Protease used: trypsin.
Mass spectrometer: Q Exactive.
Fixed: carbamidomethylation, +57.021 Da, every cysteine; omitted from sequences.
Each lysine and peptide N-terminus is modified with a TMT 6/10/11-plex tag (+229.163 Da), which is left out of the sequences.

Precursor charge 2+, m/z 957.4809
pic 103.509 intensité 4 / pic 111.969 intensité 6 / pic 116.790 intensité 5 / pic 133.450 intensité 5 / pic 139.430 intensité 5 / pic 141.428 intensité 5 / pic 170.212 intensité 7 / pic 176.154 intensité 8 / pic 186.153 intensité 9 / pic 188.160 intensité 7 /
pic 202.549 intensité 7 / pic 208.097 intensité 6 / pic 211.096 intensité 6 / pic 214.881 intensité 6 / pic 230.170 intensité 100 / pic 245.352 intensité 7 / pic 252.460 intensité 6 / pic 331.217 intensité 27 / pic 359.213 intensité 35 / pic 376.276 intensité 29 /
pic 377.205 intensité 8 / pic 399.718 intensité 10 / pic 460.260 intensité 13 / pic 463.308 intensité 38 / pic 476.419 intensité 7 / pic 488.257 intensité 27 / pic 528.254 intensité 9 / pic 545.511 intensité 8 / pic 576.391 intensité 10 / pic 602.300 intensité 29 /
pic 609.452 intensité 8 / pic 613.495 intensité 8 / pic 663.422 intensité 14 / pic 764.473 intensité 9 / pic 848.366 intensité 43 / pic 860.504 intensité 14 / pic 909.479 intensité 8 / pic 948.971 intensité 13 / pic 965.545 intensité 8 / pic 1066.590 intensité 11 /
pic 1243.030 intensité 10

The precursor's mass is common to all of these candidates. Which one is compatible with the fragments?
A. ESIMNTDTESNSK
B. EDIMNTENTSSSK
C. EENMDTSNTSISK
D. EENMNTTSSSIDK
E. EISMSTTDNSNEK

It's C: EENMDTSNTSISK. The number of matched b and y ions is 3 for A, 3 for B, 11 for C, 4 for D and 2 for E.

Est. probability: 99%
Peak labels:
230.170,cleaved tag
848.366,b5
463.308,y2
359.213,b1
602.300,b3
376.276,y1
331.217,a1
488.257,b2
860.504,y6-18
663.422,y4
460.260,a2
948.971,parent-17^2
1066.590,y8
576.391,y3
764.473,y5
965.545,y7